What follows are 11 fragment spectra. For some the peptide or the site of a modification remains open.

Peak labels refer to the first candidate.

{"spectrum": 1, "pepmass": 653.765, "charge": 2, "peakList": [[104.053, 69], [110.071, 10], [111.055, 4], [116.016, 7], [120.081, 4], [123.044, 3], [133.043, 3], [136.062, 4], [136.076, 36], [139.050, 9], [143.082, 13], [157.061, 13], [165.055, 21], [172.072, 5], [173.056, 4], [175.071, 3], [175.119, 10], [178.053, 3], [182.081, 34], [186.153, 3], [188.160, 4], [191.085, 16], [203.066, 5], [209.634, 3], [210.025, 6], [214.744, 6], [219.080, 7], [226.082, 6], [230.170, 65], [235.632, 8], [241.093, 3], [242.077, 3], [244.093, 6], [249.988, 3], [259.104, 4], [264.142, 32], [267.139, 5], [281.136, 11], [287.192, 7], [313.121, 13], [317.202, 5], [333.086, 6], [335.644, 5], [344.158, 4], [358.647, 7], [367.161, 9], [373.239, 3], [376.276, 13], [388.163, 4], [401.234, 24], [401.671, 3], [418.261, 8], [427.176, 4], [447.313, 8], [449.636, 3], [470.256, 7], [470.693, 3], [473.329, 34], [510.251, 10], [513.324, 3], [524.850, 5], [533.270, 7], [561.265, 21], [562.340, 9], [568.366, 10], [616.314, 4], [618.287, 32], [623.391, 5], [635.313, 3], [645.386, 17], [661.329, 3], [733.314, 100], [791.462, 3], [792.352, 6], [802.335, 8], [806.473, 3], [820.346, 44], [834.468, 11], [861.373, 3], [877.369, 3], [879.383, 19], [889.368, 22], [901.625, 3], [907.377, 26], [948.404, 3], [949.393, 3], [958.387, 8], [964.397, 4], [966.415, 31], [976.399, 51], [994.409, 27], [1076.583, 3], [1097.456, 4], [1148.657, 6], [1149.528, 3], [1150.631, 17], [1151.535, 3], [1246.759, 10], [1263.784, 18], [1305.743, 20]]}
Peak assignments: 182.081 y(1) +Y, 313.121 y(2) +M, 287.192 b(1) +[TMT6plex]-G, 401.234 b(2) +N, 561.265 b(3) +C[Carbamidomethyl], 618.287 b(4) +G, 733.314 b(5) +D, 820.346 b(6) +S, 907.377 b(7) +S, 994.409 b(8) +S, 802.335 b(6)-H2O, 889.368 b(7)-H2O, 976.399 b(8)-H2O, 373.239 a(2), 533.270 a(3), 792.352 a(6), 879.383 a(7), 966.415 a(8), 157.061 internal SS-H2O, 173.056 internal GD, 175.071 internal SS, 191.085 internal SM-CO, 203.066 internal DS, 219.080 internal SM, 333.086 internal C[Carbamidomethyl]GD, 104.053 imm. M, 133.043 imm. C(cam), 136.076 imm. Y, 230.170 whole tag
Best match: [TMT6plex]-GNC[Carbamidomethyl]GDSSSMY
Posterior probability: 0.99
Could also be: none close
PTMs: a TMT 6/10/11-plex tag on the N-terminus and carbamidomethylation on C3
From protein: Mucin-5AC (MUC5AC, P98088)
Precursor neutral mass: 1305.515 Da
Peptide ends: one end was not made by the enzyme
Order taken from the database: none

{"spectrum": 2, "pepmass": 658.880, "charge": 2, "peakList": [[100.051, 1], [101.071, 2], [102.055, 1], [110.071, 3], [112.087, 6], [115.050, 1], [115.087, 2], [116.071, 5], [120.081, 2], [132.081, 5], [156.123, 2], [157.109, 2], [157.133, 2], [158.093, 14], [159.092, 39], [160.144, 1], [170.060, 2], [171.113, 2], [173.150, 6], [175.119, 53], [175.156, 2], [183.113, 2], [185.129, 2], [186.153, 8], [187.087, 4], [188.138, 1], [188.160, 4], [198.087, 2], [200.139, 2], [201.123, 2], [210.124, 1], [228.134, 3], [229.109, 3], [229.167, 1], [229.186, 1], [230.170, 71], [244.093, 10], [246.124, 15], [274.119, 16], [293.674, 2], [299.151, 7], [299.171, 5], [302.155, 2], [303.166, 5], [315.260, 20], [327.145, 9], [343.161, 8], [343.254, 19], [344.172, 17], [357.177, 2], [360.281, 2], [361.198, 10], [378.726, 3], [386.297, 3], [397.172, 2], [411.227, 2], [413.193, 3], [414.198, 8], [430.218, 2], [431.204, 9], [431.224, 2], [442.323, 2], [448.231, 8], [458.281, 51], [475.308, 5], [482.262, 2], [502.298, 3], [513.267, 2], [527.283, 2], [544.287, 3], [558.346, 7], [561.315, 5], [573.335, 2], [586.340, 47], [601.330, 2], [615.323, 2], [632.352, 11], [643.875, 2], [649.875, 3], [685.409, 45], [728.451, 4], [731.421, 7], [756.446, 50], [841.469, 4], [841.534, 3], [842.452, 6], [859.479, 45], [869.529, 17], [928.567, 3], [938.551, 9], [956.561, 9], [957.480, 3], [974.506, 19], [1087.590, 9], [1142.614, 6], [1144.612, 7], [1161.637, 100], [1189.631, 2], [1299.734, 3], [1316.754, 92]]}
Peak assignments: 175.119 y(1) +R, 361.198 y(2) +W, 448.231 y(3) +S, 561.315 y(4) +L, 632.352 y(5) +A, 731.421 y(6) +V, 859.479 y(7) +Q, 974.506 y(8) +D, 343.254 b(1) +[TMT6plex]-L, 458.281 b(2) +D, 586.340 b(3) +Q, 685.409 b(4) +V, 756.446 b(5) +A, 869.529 b(6) +L, 956.561 b(7) +S, 157.109 y(1)-H2O, 158.093 y(1)-NH3, 344.172 y(2)-NH3, 430.218 y(3)-H2O, 431.204 y(3)-NH3, 544.287 y(4)-NH3, 615.323 y(5)-NH3, 841.469 y(7)-H2O, 842.452 y(7)-NH3, 957.480 y(8)-NH3, 938.551 b(7)-H2O, 315.260 a(1), 558.346 a(3), 728.451 a(5), 841.534 a(6), 928.567 a(7), 649.875 prec-H2O++, 1316.754 prec, 157.133 internal AL-CO, 171.113 internal VA, 183.113 internal LS-H2O, 185.129 internal AL, 200.139 internal QV-CO, 201.123 internal LS, 228.134 internal QV, 244.093 internal DQ, 246.124 internal SW-CO, 274.119 internal SW, 299.171 internal QVA, 343.161 internal DQV, 414.198 internal DQVA, 101.071 imm. Q, 112.087 imm. R-NH3, 159.092 imm. W, 230.170 whole tag
Best match: [TMT6plex]-LDQVALSWR
Posterior probability: 0.99
Could also be: none close
PTMs: a TMT 6/10/11-plex tag on the N-terminus
From protein: Collagen alpha-2(VI) chain (COL6A2, P12110)
Precursor neutral mass: 1315.745 Da
Peptide ends: one end was not made by the enzyme
Order taken from the database: none

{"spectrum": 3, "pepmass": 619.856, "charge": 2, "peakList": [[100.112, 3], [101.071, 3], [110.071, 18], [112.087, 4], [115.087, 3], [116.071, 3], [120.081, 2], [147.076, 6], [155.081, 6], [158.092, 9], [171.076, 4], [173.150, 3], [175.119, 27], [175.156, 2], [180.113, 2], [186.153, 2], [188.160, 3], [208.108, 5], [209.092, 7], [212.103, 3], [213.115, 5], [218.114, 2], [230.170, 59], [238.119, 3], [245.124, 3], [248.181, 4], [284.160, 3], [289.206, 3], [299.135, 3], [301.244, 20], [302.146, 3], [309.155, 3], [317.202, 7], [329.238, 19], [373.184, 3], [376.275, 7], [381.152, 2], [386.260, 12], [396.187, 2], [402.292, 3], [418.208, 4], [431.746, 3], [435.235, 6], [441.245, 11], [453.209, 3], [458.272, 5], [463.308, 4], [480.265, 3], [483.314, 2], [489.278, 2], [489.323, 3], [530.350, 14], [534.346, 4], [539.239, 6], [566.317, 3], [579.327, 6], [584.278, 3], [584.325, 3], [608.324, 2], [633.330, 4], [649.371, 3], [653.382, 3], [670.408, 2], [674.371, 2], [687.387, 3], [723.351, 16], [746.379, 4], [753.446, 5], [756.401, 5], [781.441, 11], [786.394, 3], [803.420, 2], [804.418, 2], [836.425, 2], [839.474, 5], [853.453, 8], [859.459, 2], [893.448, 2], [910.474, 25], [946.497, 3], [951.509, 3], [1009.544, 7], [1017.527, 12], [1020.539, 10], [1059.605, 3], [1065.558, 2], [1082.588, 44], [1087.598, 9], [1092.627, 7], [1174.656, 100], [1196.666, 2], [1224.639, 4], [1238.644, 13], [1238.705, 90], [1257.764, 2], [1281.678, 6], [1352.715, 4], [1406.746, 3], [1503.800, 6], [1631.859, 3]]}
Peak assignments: 175.119 y(1) +R, 458.272 y(4) +P[Oxidation]GL, 756.401 y(7) +P[Oxidation]GQ, 853.453 y(8) +P, 910.474 y(9) +G, 329.238 b(1) +[TMT6plex]-V, 386.260 b(2) +G, 483.314 b(3) +P, 653.382 b(5) +P[Oxidation]G, 781.441 b(6) +Q, 951.509 b(8) +P[Oxidation]G, 158.092 y(1)-NH3, 441.245 y(4)-NH3, 836.425 y(8)-NH3, 893.448 y(9)-NH3, 301.244 a(1), 753.446 a(6), 1238.705 prec, 284.160 internal P[Oxidation]GL, 299.135 internal P[Oxidation]GQ, 396.187 internal PP[Oxidation]GQ, 101.071 imm. Q, 112.087 imm. R-NH3, 230.170 whole tag
Best match: [TMT6plex]-VGPP[Oxidation]GQP[Oxidation]GLR
Posterior probability: 0.75
Could also be: none close
Precursor neutral mass: 1237.697 Da

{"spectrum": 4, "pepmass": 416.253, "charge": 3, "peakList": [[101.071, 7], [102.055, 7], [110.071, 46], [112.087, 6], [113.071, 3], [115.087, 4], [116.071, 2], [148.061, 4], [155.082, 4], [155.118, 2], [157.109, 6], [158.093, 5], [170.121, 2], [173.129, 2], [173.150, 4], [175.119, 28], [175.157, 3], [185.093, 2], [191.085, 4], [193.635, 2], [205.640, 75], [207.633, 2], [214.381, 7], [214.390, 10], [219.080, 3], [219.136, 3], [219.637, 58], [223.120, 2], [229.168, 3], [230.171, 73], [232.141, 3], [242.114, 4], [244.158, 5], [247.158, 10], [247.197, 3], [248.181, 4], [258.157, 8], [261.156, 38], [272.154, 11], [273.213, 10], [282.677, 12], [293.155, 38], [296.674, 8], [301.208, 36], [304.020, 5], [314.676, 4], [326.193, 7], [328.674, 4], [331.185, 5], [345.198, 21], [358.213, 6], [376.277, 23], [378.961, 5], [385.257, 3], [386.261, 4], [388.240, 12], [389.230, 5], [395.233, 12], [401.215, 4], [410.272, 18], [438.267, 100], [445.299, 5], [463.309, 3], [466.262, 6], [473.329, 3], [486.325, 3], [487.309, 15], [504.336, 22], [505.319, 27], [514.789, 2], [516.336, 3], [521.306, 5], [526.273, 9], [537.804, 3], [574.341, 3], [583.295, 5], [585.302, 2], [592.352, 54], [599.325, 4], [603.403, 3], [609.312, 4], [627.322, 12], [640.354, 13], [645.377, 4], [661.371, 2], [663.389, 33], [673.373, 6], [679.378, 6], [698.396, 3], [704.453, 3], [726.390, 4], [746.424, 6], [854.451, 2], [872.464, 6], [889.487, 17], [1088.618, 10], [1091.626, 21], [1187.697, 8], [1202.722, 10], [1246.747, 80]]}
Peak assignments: 376.277 y(1) +K[TMT6plex], 504.336 y(2) +Q, 603.403 y(3) +V, 704.453 y(4) +T, 157.109 b(2)++ +RR, 207.633 b(3)++ +T, 272.154 b(4)++ +E, 486.325 y(2)-H2O, 487.309 y(2)-NH3, 244.158 y(2)-NH3++, 526.273 b(4)-NH3, 627.322 b(5)-NH3, 726.390 b(6)-NH3, 854.451 b(7)-NH3, 386.261 a(3), 1246.747 prec, 101.071 imm. Q, 102.055 imm. E, 112.087 imm. R-NH3, 230.171 whole tag
Best match: RRTETVQK[TMT6plex]
Posterior probability: 0.90
Could also be: none close
PTMs: a TMT 6/10/11-plex tag on K8
From protein: Chloride intracellular channel protein 1 (CLIC1, O00299)
Precursor neutral mass: 1245.737 Da
Order taken from the database: none

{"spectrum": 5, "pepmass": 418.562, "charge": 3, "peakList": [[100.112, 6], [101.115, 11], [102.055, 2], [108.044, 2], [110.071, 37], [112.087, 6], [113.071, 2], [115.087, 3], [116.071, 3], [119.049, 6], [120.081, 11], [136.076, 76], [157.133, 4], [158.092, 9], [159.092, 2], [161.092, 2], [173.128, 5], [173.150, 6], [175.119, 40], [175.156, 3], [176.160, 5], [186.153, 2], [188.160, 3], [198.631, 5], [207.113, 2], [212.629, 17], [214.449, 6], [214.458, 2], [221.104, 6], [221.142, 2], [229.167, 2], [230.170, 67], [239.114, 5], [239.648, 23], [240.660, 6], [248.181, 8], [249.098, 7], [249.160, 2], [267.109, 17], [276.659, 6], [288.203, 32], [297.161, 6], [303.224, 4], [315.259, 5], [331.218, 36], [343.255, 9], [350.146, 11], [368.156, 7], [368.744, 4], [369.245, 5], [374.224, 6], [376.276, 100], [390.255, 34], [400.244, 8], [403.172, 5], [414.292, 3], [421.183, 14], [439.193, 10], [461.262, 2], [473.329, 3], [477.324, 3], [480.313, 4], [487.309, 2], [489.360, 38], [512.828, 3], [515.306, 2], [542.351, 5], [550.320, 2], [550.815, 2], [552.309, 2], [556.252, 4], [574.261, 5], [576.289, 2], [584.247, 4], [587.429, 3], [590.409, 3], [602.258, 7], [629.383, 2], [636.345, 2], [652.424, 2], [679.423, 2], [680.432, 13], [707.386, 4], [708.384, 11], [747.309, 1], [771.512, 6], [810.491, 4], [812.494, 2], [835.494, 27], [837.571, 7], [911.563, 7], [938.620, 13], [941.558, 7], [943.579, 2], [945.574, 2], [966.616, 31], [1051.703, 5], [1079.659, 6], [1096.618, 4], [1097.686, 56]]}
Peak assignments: 376.276 y(1) +K[TMT6plex], 489.360 y(2) +I, 652.424 y(3) +Y, 267.109 b(2) +EH, 368.156 b(3) +T, 439.193 b(4) +A, 602.258 b(5) +Y, 249.098 b(2)-H2O, 350.146 b(3)-H2O, 421.183 b(4)-H2O, 584.247 b(5)-H2O, 747.309 b(6)-H2O, 102.055 a(1), 239.114 a(2), 574.261 a(5), 110.071 imm. H, 136.076 imm. Y, 230.170 whole tag
Best match: EHTAYYIK[TMT6plex]
Posterior probability: 0.99
Could also be: none close
PTMs: a TMT 6/10/11-plex tag on K8
From protein: Cytochrome b-c1 complex subunit 1, mitochondrial (UQCRC1, P31930)
Precursor neutral mass: 1252.664 Da
Order taken from the database: E1-H2

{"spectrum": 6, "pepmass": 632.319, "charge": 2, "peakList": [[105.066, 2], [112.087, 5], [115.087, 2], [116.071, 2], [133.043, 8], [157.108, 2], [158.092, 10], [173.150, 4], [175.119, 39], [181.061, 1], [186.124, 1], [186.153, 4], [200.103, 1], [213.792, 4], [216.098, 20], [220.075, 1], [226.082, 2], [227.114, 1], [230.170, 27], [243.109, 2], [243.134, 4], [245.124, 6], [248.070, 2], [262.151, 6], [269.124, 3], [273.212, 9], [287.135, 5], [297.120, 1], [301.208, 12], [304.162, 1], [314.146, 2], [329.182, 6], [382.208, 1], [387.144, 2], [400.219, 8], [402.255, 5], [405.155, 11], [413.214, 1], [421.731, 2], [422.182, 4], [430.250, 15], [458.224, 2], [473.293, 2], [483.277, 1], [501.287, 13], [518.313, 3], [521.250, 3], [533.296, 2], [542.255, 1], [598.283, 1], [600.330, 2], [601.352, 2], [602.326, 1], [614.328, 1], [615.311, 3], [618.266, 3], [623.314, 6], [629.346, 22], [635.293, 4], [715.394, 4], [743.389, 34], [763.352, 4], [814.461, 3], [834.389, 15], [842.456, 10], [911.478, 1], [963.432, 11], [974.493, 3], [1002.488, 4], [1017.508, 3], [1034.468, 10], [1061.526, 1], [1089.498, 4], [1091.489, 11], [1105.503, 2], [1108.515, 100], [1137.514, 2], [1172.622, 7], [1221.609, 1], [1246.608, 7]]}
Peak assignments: 175.119 y(1) +R, 262.151 y(2) +S, 422.182 y(3) +C[Carbamidomethyl], 521.250 y(4) +V, 635.293 y(5) +N, 763.352 y(6) +Q, 834.389 y(7) +A, 963.432 y(8) +E, 301.208 b(1) +[TMT6plex]-A, 430.250 b(2) +E, 501.287 b(3) +A, 629.346 b(4) +Q, 743.389 b(5) +N, 842.456 b(6) +V, 1002.488 b(7) +C[Carbamidomethyl], 157.108 y(1)-H2O, 158.092 y(1)-NH3, 245.124 y(2)-NH3, 405.155 y(3)-NH3, 618.266 y(5)-NH3, 483.277 b(3)-H2O, 273.212 a(1), 402.255 a(2), 473.293 a(3), 601.352 a(4), 715.394 a(5), 814.461 a(6), 974.493 a(7), 623.314 prec-H2O++, 200.103 internal AQ, 220.075 internal C[Carbamidomethyl]S-CO, 243.109 internal QN, 248.070 internal C[Carbamidomethyl]S, 314.146 internal AQN, 413.214 internal AQNV, 112.087 imm. R-NH3, 133.043 imm. C(cam), 230.170 whole tag
Best match: [TMT6plex]-AEAQNVC[Carbamidomethyl]SR
Posterior probability: 0.99
Could also be: none close
PTMs: a TMT 6/10/11-plex tag on the N-terminus and carbamidomethylation on C7
From protein: Proteoglycan 3 (PRG3, Q9Y2Y8)
Precursor neutral mass: 1262.623 Da
Peptide ends: one end was not made by the enzyme
Order taken from the database: none

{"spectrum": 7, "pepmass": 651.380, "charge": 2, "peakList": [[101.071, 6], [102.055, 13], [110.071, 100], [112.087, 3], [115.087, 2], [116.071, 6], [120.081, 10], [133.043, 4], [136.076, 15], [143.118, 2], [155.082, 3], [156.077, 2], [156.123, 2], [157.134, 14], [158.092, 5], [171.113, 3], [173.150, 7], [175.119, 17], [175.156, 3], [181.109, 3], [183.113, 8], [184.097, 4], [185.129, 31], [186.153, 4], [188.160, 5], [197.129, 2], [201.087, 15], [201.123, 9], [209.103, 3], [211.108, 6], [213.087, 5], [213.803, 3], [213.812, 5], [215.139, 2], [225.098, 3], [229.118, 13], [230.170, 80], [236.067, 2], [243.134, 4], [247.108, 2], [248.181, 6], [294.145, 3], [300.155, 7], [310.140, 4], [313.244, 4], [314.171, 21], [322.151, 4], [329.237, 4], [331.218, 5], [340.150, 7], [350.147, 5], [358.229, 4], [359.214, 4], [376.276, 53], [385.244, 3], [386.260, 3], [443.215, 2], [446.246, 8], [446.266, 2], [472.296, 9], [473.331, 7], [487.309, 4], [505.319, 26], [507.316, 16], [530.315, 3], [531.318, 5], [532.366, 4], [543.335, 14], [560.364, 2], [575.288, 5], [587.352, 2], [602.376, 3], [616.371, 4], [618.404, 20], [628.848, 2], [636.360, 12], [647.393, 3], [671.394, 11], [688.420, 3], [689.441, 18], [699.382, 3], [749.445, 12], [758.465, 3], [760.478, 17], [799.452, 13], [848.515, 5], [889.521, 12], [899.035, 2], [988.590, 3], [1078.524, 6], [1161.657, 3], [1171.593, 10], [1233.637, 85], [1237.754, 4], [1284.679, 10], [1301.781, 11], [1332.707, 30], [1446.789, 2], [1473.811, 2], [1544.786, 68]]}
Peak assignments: 376.276 y(1) +K[TMT6plex], 505.319 y(2) +E, 618.404 y(3) +L, 689.441 y(4) +A, 760.478 y(5) +A, 889.521 y(6) +E, 988.590 y(7) +V, 185.129 b(2) +LA, 314.171 b(3) +E, 487.309 y(2)-H2O, 157.134 a(2), 300.155 internal AEV, 102.055 imm. E, 230.170 whole tag
Best match: LAEVEAALEK[TMT6plex]
Posterior probability: 0.99
Could also be: none close
PTMs: a TMT 6/10/11-plex tag on K10
From protein: Plectin (PLEC, Q15149)
Precursor neutral mass: 1300.745 Da
Order taken from the database: L1-A2

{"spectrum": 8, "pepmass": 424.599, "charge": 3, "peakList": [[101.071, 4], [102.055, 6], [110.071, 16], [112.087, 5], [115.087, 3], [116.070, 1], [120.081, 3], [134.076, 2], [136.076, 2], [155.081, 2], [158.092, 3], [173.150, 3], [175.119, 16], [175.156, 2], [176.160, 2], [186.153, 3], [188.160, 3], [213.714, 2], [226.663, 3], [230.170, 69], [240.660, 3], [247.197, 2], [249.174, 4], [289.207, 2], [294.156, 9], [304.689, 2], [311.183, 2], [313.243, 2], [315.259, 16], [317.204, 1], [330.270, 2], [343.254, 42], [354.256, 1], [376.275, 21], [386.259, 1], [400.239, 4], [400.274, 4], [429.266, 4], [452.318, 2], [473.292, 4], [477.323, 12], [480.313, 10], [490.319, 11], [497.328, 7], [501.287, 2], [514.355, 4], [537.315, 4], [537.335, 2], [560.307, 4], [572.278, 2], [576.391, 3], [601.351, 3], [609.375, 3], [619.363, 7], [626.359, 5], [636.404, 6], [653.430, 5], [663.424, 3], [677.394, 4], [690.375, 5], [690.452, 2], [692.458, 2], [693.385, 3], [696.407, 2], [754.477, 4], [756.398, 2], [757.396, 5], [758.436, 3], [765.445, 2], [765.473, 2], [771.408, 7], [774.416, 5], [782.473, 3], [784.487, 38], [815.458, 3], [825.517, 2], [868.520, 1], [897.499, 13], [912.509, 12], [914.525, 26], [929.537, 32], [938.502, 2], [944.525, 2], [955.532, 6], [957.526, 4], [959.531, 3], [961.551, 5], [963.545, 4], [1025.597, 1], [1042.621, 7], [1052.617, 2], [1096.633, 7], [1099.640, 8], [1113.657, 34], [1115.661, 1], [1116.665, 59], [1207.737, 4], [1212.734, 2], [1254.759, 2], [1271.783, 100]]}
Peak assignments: 376.275 y(1) +K[TMT6plex], 477.323 y(2) +T, 576.391 y(3) +V, 663.424 y(4) +S, 343.254 b(1) +[TMT6plex]-L, 480.313 b(2) +H, 240.660 b(2)++, 304.689 b(3)++ +Q, 677.394 b(4)-H2O, 315.259 a(1), 452.318 a(2), 101.071 imm. Q, 110.071 imm. H, 230.170 whole tag
Best match: [TMT6plex]-LHQSVTK[TMT6plex] selected as M+1
Posterior probability: 0.80
Could also be: none close
Precursor neutral mass: 1270.775 Da (M+1 peak)
Likely also present: [TMT6plex]-LPGRENK[TMT6plex] (3+, m/z 424.60): 490.319 y(2), 497.328 b(3), 619.363 y(3), 653.430 b(4), 782.473 b(5), 929.537 y(6)

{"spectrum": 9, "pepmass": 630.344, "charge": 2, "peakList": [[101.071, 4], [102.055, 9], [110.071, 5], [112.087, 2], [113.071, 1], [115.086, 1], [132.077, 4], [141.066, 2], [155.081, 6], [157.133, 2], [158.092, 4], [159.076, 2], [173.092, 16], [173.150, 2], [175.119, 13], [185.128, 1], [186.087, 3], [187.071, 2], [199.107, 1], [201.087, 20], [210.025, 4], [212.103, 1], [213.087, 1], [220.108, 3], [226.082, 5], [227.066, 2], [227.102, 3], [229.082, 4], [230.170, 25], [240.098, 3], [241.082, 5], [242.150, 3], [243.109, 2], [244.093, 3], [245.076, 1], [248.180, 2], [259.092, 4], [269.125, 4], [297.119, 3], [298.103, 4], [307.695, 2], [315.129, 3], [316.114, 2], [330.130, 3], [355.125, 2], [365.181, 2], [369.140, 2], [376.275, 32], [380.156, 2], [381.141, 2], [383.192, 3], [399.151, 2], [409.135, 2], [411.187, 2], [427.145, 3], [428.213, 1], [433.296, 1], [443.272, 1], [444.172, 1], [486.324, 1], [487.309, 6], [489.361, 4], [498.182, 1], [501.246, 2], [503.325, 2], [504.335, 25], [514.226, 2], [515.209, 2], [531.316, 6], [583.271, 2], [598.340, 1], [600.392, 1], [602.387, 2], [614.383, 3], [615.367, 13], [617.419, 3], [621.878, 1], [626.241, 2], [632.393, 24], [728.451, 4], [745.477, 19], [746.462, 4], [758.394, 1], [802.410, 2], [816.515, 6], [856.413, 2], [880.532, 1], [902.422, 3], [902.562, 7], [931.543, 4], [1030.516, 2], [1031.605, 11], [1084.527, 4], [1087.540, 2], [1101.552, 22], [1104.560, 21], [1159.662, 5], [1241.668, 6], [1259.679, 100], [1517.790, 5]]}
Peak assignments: 376.275 y(1) +K[TMT6plex], 504.335 y(2) +Q, 632.393 y(3) +Q, 745.477 y(4) +L, 816.515 y(5) +A, 201.087 b(2) +AE, 330.130 b(3) +E, 444.172 b(4) +N, 515.209 b(5) +A, 486.324 y(2)-H2O, 487.309 y(2)-NH3, 614.383 y(3)-H2O, 615.367 y(3)-NH3, 728.451 y(4)-NH3, 427.145 b(4)-NH3, 498.182 b(5)-NH3, 173.092 a(2), 1259.679 prec, 297.119 internal ENA-H2O, 315.129 internal ENA, 428.213 internal ENAL, 101.071 imm. Q, 102.055 imm. E, 230.170 whole tag
Best match: AEENALQQK[TMT6plex]
Posterior probability: 0.99
Could also be: none close
PTMs: a TMT 6/10/11-plex tag on K9
From protein: Desmoplakin (DSP, P15924)
Precursor neutral mass: 1258.673 Da
Order taken from the database: A1-E2

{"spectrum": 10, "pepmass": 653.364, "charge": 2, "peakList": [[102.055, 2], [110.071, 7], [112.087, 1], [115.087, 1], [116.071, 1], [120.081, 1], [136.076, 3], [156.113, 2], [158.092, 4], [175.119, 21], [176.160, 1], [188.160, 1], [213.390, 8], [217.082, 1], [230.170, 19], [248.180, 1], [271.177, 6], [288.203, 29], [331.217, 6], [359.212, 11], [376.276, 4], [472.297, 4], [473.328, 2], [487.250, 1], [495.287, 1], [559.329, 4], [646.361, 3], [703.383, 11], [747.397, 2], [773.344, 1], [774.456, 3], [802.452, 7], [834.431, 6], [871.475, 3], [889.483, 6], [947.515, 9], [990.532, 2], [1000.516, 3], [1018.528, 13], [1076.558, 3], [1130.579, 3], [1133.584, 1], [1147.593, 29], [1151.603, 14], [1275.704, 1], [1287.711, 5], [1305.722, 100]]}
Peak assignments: 175.119 y(1) +R, 288.203 y(2) +I, 747.397 y(7), 834.431 y(8) +S, 947.515 y(9) +L, 359.212 b(1) +[TMT6plex]-Q[Deamidated], 472.297 b(2) +L, 559.329 b(3) +S, 646.361 b(4) +S, 703.383 b(5) +G, 802.452 b(6) +V, 889.483 b(7) +S, 1018.528 b(8) +E, 158.092 y(1)-NH3, 271.177 y(2)-NH3, 487.250 y(4)-NH3, 871.475 b(7)-H2O, 1000.516 b(8)-H2O, 331.217 a(1), 774.456 a(6), 990.532 a(8), 1305.722 prec, 217.082 internal SE, 102.055 imm. E, 112.087 imm. R-NH3, 230.170 whole tag
Best match: [TMT6plex]-Q[Deamidated]LSSGVSEIR
Posterior probability: 0.99
Could also be: none close
PTMs: a TMT 6/10/11-plex tag on the N-terminus and deamidation on Q1
From protein: Heat shock protein beta-1 (HSPB1, P04792)
Precursor neutral mass: 1304.713 Da
Order taken from the database: none

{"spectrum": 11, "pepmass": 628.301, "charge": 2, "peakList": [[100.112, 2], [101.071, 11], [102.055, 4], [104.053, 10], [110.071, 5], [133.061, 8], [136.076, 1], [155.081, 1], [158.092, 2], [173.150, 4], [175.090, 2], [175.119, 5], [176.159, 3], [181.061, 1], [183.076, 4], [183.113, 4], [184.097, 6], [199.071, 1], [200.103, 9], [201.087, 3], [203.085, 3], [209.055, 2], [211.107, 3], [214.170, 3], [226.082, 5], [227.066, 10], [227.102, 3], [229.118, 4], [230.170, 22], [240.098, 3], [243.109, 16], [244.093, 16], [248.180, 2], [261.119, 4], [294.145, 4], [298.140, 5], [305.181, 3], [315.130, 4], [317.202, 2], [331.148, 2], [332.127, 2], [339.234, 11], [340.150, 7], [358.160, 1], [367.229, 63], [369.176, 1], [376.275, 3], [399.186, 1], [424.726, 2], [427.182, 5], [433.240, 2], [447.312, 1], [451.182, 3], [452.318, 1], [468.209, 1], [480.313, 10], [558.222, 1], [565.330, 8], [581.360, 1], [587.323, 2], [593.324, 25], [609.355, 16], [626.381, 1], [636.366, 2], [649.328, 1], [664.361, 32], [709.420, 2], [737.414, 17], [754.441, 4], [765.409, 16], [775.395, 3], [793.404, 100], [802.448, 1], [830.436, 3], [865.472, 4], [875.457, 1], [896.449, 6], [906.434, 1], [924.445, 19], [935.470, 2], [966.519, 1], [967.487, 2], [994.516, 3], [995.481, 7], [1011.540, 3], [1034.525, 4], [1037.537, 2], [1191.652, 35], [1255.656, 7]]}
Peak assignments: 133.061 y(1) +N, 261.119 y(2) +Q, 367.229 b(1) +[TMT6plex]-H, 593.324 b(3) +PE, 664.361 b(4) +A, 793.404 b(5) +E, 924.445 b(6) +M, 995.481 b(7) +A, 243.109 y(2)-H2O, 244.093 y(2)-NH3, 315.130 y(3)-NH3, 775.395 b(5)-H2O, 906.434 b(6)-H2O, 339.234 a(1), 565.330 a(3), 636.366 a(4), 765.409 a(5), 896.449 a(6), 967.487 a(7), 175.090 internal MA-CO, 183.076 internal EA-H2O, 200.103 internal AQ, 201.087 internal EA, 203.085 internal MA, 227.102 internal PE, 298.140 internal PEA, 332.127 internal AEM, 427.182 internal PEAE, 558.222 internal PEAEM, 101.071 imm. Q, 102.055 imm. E, 104.053 imm. M, 110.071 imm. H, 230.170 whole tag
Best match: [TMT6plex]-HPEAEMAQN
Posterior probability: 0.99
Could also be: none close
PTMs: a TMT 6/10/11-plex tag on the N-terminus
From protein: Junction plakoglobin (JUP, P14923)
Precursor neutral mass: 1254.587 Da
Peptide ends: one end was not made by the enzyme
Order taken from the database: P2-E3

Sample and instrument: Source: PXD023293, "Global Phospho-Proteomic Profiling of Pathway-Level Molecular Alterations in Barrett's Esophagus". Sample organism: Homo sapiens. The peptides result from digestion with trypsin. Tandem mass spectra were obtained on Q Exactive HF-X. These are deconvoluted peaks, so an ion of higher charge, the precursor included, can appear at its 1+ m/z.